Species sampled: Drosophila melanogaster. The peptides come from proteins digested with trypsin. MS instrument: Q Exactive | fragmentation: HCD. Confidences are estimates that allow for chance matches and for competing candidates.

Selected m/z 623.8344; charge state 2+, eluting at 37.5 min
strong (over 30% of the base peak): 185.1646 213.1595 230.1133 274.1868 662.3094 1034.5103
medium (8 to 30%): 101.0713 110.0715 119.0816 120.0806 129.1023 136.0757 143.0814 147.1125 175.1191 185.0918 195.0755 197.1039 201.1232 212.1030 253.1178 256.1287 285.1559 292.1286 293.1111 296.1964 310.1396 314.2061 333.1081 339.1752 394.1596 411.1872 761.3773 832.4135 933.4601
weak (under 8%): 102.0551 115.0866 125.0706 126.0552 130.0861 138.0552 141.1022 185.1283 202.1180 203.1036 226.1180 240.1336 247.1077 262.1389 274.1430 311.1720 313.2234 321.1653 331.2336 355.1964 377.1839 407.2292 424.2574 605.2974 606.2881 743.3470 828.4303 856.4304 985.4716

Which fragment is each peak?
y1+ +R	175.12
y2+ +V	274.19
y6+	662.31
y7+ +V	761.38
y8+ +A	832.41
y9+ +T	933.46
y10+ +T	1034.51
b2+ +IV	213.16
b3+ +T	314.21
b3-H2O+	296.20
a2+	185.16
imm E	102.06

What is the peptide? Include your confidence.
IVTTAVGSEDVR
Confidence: very strong

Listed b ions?
b2 and b3.

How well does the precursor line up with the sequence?
Calc. m/z 623.8355, error -1.8 ppm.

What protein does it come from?
Survival of motor neuron-related-splicing factor 30 (Tdrd3, Q9VUH8), residues 21 to 32.